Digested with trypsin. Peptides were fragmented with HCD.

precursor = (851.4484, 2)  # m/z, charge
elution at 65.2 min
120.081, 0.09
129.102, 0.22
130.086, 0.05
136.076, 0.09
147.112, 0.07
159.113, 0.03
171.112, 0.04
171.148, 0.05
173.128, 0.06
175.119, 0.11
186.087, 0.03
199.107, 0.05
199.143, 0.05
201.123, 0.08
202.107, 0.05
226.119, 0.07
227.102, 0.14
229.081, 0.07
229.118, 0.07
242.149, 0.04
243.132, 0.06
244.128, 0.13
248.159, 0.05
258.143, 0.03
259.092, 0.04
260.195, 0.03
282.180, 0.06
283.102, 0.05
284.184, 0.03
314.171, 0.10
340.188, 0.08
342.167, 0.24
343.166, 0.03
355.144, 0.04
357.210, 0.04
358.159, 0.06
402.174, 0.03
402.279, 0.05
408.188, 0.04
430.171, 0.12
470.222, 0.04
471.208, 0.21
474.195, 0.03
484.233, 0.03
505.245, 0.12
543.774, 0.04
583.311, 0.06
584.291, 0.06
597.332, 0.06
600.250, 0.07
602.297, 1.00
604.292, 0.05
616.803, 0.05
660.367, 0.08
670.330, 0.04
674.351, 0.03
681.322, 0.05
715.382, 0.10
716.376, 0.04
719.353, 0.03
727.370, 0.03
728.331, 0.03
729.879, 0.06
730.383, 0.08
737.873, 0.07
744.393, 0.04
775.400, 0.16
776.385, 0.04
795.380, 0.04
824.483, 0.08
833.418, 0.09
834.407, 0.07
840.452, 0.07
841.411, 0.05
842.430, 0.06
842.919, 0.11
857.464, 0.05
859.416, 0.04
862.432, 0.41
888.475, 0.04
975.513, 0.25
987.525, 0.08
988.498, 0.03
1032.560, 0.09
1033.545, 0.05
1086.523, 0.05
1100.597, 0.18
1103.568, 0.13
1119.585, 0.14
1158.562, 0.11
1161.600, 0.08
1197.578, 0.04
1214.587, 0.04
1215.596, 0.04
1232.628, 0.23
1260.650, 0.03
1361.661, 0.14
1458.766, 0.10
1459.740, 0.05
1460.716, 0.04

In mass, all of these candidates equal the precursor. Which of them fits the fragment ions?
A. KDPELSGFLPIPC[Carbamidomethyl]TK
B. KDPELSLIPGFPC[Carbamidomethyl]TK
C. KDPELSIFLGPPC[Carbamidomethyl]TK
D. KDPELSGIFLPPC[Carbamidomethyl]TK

Option D.

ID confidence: 0.99
Peak labels: {"120.081": "imm(F)", "129.102": "y1-H2O", "130.086": "y1-NH3", "147.112": "y1", "171.112": "int GI", "173.128": "int LS-CO", "201.123": "int LS", "226.119": "b2-H2O", "227.102": "b2-NH3", "243.132": "int EL", "244.128": "b2", "248.159": "y2", "258.143": "int LSG", "340.188": "int PEL", "355.144": "int PPC[Carbamidomethyl]", "408.188": "y3", "470.222": "b4", "505.245": "y4", "583.311": "b5", "584.291": "y5-H2O", "602.297": "y5", "670.330": "b6", "715.382": "y6", "719.353": "b13-NH3 2+", "727.370": "b7", "729.879": "y13 2+", "730.383": "y13 2+ isotope", "840.452": "b8", "842.430": "precursor-H2O 2+", "842.919": "precursor-NH3 2+", "862.432": "y7", "987.525": "b9", "1032.560": "y9", "1100.597": "b10", "1119.585": "y10", "1458.766": "y13"}